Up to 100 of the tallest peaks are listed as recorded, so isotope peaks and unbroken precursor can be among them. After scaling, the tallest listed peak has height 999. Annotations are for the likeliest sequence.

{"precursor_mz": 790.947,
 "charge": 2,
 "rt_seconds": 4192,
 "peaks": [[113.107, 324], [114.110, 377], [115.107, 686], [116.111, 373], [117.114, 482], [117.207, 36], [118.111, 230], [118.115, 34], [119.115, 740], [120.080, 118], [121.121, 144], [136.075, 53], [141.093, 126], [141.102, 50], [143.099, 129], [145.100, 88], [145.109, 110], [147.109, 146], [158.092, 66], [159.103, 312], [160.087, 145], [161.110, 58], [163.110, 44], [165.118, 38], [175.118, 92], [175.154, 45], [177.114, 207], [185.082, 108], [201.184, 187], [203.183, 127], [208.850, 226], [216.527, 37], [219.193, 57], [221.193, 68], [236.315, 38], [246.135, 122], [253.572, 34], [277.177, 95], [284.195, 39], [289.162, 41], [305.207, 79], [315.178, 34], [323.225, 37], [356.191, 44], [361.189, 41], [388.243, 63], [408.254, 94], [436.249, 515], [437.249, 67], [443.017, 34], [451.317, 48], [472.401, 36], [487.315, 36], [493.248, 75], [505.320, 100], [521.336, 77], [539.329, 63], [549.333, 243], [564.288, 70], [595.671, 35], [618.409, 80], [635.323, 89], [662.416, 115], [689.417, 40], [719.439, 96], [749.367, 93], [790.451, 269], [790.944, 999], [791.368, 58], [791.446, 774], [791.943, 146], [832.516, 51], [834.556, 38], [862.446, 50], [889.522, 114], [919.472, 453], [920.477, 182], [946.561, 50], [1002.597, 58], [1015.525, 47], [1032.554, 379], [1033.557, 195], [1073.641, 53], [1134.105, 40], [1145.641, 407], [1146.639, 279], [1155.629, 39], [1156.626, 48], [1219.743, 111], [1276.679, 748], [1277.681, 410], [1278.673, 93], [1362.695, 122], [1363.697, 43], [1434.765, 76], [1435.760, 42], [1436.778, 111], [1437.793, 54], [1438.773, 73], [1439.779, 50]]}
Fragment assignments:
113.107	tag reporter
114.110	tag reporter
115.107	tag reporter
116.111	tag reporter
117.114	tag reporter
118.111	tag reporter
118.115	tag reporter
119.115	tag reporter
121.121	tag reporter
158.092	y1-NH3
175.118	y1
284.195	internal LLG
289.162	y3
356.191	internal GLNA
408.254	a1
436.249	b1
437.249	b1 isotope
493.248	y5
521.336	a2
549.333	b2
564.288	y6
635.323	y7
662.416	b3
719.439	b4
749.367	y8
790.944	parent++
791.446	parent++ isotope
791.943	parent++ 2nd isotope
832.516	b5
862.446	y9
919.472	y10
920.477	y10 isotope
946.561	b6
1015.525	y11-NH3
1032.554	y11
1033.557	y11 isotope
1145.641	y12
1146.639	y12 isotope
Suggested sequence: [iTRAQ8plex]-MLLGLNAAGFGGR - 99%
Modifications: an iTRAQ 8-plex tag on the N-terminus | Intensity explained: 60% | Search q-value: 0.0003 | Precursor neutral mass: 1579.879 Da

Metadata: Derived from Triticum aestivum. Sample details: strain: near-isogenic line pair qDSI.4B.1-8; material: flag leaf; time: 7 days after anthesis; fraction: 8. Protease for the digest: trypsin. Acquisition instrument: Q Exactive HF.